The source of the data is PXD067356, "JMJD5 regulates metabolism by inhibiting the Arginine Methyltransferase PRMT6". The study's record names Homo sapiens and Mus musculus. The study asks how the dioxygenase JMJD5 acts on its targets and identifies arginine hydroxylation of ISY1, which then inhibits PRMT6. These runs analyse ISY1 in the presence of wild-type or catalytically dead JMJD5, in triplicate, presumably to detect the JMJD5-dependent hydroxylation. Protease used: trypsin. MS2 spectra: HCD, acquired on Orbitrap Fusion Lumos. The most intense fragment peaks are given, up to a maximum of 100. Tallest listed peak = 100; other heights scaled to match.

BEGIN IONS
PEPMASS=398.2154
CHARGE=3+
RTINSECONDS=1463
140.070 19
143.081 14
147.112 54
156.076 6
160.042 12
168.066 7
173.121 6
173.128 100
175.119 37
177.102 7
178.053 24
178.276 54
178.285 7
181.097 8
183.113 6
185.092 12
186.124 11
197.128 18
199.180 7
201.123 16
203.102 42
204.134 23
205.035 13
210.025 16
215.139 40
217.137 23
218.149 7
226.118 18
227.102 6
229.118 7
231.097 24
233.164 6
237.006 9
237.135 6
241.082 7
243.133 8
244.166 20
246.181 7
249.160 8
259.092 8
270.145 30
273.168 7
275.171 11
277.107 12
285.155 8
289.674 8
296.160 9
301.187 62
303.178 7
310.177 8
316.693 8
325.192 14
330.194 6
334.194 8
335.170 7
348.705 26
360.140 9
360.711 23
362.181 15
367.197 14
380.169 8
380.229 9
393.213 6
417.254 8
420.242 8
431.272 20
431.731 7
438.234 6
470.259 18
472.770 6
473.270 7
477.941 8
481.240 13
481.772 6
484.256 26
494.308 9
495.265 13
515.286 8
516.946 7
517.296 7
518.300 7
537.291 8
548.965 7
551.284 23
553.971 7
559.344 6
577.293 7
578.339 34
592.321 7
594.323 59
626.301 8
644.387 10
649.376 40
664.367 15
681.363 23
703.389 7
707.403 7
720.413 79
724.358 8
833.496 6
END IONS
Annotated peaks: 147.112 y1 +K; 431.272 y3 +QR; 578.339 y4 +F; 289.674 y4^2; 649.376 y5 +A; 325.192 y5^2; 720.413 y6 +A; 360.711 y6^2; 833.496 y7 +I; 417.254 y7^2; 481.772 y8^2 +E; 231.097 b2 +TE; 360.140 b3 +E; 703.389 y6-NH3; 472.770 y8-H2O^2; 537.291 y9-H2O^2; 203.102 a2; 473.270 y8-H2O^2 isotope
Sequences that fit:
- TEEIAAFQRK | 99%
Monoisotopic mass: 1191.6248 Da; Precursor neutral mass: 1191.624 Da; Order taken from the database: T1-E2, Q8-R9